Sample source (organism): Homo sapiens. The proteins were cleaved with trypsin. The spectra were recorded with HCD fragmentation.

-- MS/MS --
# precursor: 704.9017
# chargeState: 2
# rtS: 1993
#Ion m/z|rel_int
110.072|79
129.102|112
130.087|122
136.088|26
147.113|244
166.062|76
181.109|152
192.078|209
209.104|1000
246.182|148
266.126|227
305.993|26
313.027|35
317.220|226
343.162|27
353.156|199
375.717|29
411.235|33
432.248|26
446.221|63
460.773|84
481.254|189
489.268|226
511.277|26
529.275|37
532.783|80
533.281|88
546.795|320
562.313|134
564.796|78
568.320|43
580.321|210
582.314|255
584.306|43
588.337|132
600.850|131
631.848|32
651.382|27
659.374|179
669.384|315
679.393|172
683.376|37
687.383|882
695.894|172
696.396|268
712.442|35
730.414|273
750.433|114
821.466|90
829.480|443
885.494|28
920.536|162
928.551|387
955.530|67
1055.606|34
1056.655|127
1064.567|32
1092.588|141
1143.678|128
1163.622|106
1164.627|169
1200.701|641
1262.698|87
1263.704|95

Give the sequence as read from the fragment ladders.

Given a precursor m/z of 704.9017 and a charge of 2+, the neutral mass equals 1407.789 Da.

From a start of water plus a proton (19.018), the y ions read from the C-terminal end:
y1 147.113: +128.095 = K
y2 246.182: +99.069 = V
y3 317.220: +71.038 = A
y4 432.248: +115.028 = D
y5 489.268: +57.020 = G
y6 588.337: +99.069 = V
y7 659.374: +71.037 = A
y8 730.414: +71.040 = A
y9 829.480: +99.066 = V
y10 928.551: +99.071 = V
y11 1056.655: +128.104 = K
y12 1143.678: +87.023 = S
y13 1200.701: +57.023 = G
Difference between MH+ and the last y ion: 208.10 = possibly A + H

b-ion series, N-terminus onward, starting at 1.007 (a proton):
b2 209.104: +208.097 = possibly A + H
b3 266.126: +57.022 = G
b4 353.156: +87.030 = S
b5 481.254: +128.098 = K
b6 580.321: +99.067 = V
b7 679.393: +99.072 = V
b8 750.433: +71.040 = A
b9 821.466: +71.033 = A
b10 920.536: +99.070 = V
b12 1092.588: +172.052 = possibly D + G
b13 1163.622: +71.034 = A
b14 1262.698: +99.076 = V
From: last b ion; to: whole peptide (MH+ - H2O); difference: 128.09 = K

Partial sequence: [gap 208.097]GSKVVAAVGDAVK.

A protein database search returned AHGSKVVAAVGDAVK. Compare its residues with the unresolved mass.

AH weighs 208.096, for the gap of 208.097.
Whole peptide: calculated 1407.783 Da, measured 1407.789.

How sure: confident
Fragment ions: 110.072 -> immonium H | 129.102 -> y1-18 | 130.087 -> y1-17 | 147.113 -> y1 | 181.109 -> a2 | 209.104 -> b2 | 246.182 -> y2 | 266.126 -> b3 | 317.220 -> y3 | 343.162 -> internal-AVGD | 353.156 -> b4 | 375.717 -> b8^2+ | 411.235 -> b9^2+ | 432.248 -> y4 | 460.773 -> b10^2+ | 481.254 -> b5 | 489.268 -> y5 | 546.795 -> b12^2+ | 562.313 -> b6-18 | 580.321 -> b6 | 582.314 -> b13^2+ | 588.337 -> y6 | 600.850 -> y13^2+ | 631.848 -> b14^2+ | 659.374 -> y7 | 669.384 -> y14^2+ | 679.393 -> b7 | 695.894 -> prec-18^2+ | 696.396 -> prec-18^2+ M+1 | 730.414 -> y8 | 750.433 -> b8 | 821.466 -> b9 | 829.480 -> y9 | 920.536 -> b10 | 928.551 -> y10 | 1056.655 -> y11 | 1092.588 -> b12 | 1143.678 -> y12 | 1163.622 -> b13 | 1200.701 -> y13 | 1262.698 -> b14 | 1263.704 -> b14 M+1